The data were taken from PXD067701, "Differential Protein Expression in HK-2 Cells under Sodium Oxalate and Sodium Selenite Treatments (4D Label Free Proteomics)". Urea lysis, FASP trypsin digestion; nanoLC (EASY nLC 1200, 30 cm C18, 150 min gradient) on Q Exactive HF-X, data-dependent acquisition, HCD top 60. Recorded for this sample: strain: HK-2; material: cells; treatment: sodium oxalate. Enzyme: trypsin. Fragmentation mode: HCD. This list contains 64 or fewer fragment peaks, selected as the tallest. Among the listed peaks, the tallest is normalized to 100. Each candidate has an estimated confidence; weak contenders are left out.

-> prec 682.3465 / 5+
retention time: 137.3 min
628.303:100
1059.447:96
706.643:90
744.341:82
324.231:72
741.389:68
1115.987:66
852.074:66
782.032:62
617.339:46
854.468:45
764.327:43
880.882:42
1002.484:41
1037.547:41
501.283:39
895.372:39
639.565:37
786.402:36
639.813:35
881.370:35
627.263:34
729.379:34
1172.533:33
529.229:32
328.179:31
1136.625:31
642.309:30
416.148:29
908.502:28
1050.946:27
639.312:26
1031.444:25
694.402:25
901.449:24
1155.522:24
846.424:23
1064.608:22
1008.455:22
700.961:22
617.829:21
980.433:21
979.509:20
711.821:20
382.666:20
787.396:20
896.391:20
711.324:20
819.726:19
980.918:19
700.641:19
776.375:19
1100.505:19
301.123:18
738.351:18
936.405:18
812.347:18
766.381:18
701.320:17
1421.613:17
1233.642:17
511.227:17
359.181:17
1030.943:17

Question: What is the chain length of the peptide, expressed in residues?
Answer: It contains 29 residues.

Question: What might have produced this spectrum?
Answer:
1) VIDGQDLLPLLLGTAQHSDHEFLMHYC[Carbamidomethyl]ER	99%

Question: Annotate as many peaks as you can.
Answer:
324.231: LLP internal
382.666: y(5)^2+
416.148: DGQD internal
627.263: y(4)
628.303: b(6)
706.643: y(17)^3+
711.324: y(10)^2+
711.821: y(10)^2+ 13C
741.389: b(7)
744.341: y(18)^3+
764.327: y(5)
782.032: y(19)^3+
812.347: y(12)^2+
819.726: y(20)^3+
852.074: y(21)^3+
854.468: b(8)
880.882: y(13)^2+
895.372: y(6)
936.405: y(14)-17^2+
980.433: y(15)^2+
1008.455: y(7)
1030.943: y(16)^2+
1031.444: y(16)^2+ 13C
1050.946: y(17)-17^2+
1059.447: y(17)^2+
1064.608: b(10)
1115.987: y(18)^2+
1155.522: y(8)
1172.533: y(19)^2+
1421.613: y(10)

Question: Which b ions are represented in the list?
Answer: b6, b7, b8 and b10.

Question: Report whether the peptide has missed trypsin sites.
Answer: None.

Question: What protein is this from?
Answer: Arylsulfatase L (ARSL, P51690), residues 431 to 459.